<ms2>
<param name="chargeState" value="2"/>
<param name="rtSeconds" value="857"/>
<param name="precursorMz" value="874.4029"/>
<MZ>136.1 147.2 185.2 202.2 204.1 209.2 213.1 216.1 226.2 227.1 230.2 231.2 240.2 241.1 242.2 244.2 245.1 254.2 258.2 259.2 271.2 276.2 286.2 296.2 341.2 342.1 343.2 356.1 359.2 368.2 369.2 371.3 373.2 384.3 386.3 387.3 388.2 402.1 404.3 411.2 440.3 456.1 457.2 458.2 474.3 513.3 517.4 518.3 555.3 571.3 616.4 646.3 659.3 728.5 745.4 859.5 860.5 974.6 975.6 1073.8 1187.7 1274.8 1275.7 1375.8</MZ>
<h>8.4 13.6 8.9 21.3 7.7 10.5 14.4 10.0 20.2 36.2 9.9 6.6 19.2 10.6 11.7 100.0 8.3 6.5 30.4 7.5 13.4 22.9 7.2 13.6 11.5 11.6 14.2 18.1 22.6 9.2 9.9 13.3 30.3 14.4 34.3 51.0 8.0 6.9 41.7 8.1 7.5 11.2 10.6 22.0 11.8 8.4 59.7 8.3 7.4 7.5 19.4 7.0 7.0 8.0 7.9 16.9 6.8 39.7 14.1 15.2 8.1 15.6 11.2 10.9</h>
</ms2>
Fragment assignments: 147.2 = y1, 216.1 = a2, 226.2 = b2-H2O, 227.1 = b2-NH3, 244.2 = b2, 258.2 = y2-H2O, 276.2 = y2, 356.1 = b3-NH3, 373.2 = b3, 386.3 = y3-H2O, 387.3 = y3-NH3, 388.2 = y3-NH3 13C, 404.3 = y3, 474.3 = b4, 517.4 = y4, 518.3 = y4 13C, 616.4 = y5, 728.5 = y6-NH3, 745.4 = y6, 859.5 = y7, 860.5 = y7 13C, 974.6 = y8, 975.6 = y8 13C, 1073.8 = y9, 1187.7 = y10, 1274.8 = y11, 1275.7 = y11 13C, 1375.8 = y12
Ranking:
#1 DQETSNVDNEVIQEK (confidence 99%)
Modifications: none
Formula: C70H114N20O32
Calculated mass: 1746.7908 Da
Error: +0.3 ppm
Bond coverage: 13 of 14
Stretches of unproven order: D1-Q2

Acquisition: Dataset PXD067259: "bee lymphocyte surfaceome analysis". The sample is from Apis mellifera. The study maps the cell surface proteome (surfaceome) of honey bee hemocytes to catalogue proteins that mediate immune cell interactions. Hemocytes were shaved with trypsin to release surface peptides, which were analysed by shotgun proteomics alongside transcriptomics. Recorded for this sample: material: hemocytes; extract: cell-surface tryptic shaving peptides. Digestion was done with trypsin. Instrument: Orbitrap Exploris 240 (fragmentation by HCD). Fragments were measured at unit resolution, so match them within 0.5 m/z.